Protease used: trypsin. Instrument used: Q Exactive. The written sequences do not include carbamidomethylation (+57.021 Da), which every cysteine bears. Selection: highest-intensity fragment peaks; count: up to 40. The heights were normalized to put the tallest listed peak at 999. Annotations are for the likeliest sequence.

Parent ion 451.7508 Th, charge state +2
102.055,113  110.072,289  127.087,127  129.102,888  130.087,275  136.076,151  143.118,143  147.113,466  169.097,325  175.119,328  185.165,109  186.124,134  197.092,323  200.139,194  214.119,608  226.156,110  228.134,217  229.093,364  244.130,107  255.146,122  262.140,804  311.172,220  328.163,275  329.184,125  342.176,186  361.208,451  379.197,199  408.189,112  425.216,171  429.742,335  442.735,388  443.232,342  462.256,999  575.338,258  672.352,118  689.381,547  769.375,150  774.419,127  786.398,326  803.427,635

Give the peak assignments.
* 147.113 = y1
* 262.140 = y2
* 361.208 = y3
* 462.256 = y4
* 575.338 = y5
* 689.381 = y6
* 803.427 = y7
* 214.119 = b2
* 328.163 = b3
* 129.102 = y1-H2O
* 130.087 = y1-NH3
* 244.130 = y2-H2O
* 672.352 = y6-NH3
* 786.398 = y7-NH3
* 197.092 = b2-NH3
* 186.124 = a2
* 200.139 = internal NI-CO
* 228.134 = internal NI
* 229.093 = internal NN
* 311.172 = internal NIT-H2O
* 329.184 = internal NIT
* 342.176 = internal NNI

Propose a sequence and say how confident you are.
1. VNNITVDK (confident, 99%)

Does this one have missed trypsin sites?
None.